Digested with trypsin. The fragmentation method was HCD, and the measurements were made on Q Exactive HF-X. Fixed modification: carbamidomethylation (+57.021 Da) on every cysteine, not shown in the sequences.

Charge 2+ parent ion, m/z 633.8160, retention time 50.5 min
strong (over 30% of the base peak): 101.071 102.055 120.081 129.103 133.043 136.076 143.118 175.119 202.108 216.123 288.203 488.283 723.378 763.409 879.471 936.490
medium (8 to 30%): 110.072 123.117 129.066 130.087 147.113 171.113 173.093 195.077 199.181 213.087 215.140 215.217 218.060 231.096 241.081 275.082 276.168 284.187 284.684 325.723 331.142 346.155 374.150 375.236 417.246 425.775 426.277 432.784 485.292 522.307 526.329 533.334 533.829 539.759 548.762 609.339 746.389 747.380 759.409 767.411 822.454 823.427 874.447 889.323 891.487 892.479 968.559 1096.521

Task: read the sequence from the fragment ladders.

Taking the precursor at m/z 633.8160 with its charge of 2+, we get a neutral mass of 1265.617 Da.

y series, read from the C-terminus, beginning at water plus a proton (19.018):
y1 175.119: +156.101 = R
y2 276.168: +101.049 = T
y3 375.236: +99.068 = V
y4 522.307: +147.071 = F
y5 609.339: +87.032 = S
y6 723.378: +114.039 = N
y7 822.454: +99.076 = V
y8 879.471: +57.017 = G
y9 936.490: +57.019 = G
y10 1096.521: +160.031 = C(+57.02)
Last y ion to MH+: 170.10 = perhaps A + V, or G + L/I (order unknown)

The b-ion series, read from the N-terminus, with a start of 1.007 (one proton):
b2 171.113: +170.106 = perhaps A + V, or G + L/I (order unknown)
b3 331.142: +160.029 = C(+57.02)

Putting the steps together: {170.106}CGGVNSFVTR. This is not a full sequence.

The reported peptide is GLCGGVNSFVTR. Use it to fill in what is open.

170.106: GL, 170.106 by calculation
The peptide's calculated mass is 1265.619 Da.

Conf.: 0.99
Peak labels:
120.081,imm. F
133.043,imm. C(cam)
143.118,a2
171.113,b2
175.119,y1
275.082,int(CGG)
276.168,y2
331.142,b3
374.150,int(CGGV)
375.236,y3
522.307,y4
539.759,y10-H2O++
548.762,y10++
609.339,y5
723.378,y6
822.454,y7
879.471,y8
936.490,y9
1096.521,y10